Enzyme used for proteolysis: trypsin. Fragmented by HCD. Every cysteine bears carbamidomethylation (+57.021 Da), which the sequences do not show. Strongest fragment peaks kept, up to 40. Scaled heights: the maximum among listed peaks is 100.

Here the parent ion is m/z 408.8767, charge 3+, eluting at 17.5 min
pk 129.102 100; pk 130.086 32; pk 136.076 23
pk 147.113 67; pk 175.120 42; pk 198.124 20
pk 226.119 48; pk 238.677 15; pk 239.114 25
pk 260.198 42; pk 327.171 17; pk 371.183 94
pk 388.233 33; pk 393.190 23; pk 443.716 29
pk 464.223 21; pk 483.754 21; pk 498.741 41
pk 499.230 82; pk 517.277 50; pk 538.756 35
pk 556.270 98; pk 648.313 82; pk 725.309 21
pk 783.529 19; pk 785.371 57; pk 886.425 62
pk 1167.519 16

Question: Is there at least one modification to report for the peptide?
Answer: No.

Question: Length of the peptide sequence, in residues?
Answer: 10 residues long.

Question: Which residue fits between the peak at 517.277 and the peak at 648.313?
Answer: The two peaks differ by 131.036; this matches methionine (M), residue mass 131.040.

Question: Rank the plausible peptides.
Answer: LPQTHMENVR
ID confidence: 99%

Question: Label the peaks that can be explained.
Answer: 175.12 [y1], 198.12 [PQ-CO internal], 226.12 [PQ internal], 239.11 [TH internal], 327.17 [PQT internal], 371.18 [y9^3+], 388.23 [y3], 393.19 [y6^2+], 443.72 [y7^2+], 498.74 [y8-H2O^2+], 499.23 [y8-NH3^2+], 517.28 [y4], 556.27 [y9^2+], 648.31 [y5], 785.37 [y6], 886.43 [y7]